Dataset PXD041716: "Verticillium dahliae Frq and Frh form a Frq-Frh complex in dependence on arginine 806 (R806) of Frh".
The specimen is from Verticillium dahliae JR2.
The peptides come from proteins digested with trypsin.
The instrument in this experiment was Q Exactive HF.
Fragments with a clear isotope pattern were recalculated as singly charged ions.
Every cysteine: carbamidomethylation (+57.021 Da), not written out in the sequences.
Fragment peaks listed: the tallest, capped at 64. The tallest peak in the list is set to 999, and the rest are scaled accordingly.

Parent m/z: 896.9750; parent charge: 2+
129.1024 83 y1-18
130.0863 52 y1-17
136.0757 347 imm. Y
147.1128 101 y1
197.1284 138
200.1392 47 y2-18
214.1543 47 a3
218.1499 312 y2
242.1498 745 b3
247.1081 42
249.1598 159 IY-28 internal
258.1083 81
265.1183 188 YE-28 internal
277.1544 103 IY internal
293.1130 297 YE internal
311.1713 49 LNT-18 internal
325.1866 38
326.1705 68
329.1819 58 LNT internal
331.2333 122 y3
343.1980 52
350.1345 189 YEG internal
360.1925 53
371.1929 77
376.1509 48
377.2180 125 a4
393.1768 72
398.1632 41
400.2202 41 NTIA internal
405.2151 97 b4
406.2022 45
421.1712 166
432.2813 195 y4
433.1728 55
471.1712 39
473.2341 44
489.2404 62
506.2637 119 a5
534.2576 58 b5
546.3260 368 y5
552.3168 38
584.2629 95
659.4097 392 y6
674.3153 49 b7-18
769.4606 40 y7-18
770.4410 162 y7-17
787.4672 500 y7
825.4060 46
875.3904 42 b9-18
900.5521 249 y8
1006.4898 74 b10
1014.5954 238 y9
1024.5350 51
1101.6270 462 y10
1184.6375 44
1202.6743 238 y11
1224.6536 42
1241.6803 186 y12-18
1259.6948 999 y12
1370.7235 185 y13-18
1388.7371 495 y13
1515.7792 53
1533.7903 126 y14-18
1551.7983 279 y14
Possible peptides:
* GAIYEGTSNIQLNTIAK (prob. 99%)
Elemental formula: C78H129N21O27 | Theoretical neutral mass: 1791.9367 Da | Error: -0.7 ppm | Intensity explained: 85% | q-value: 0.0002 | Termini: one end was not made by the enzyme | Residues whose order the peaks leave open: G1-I3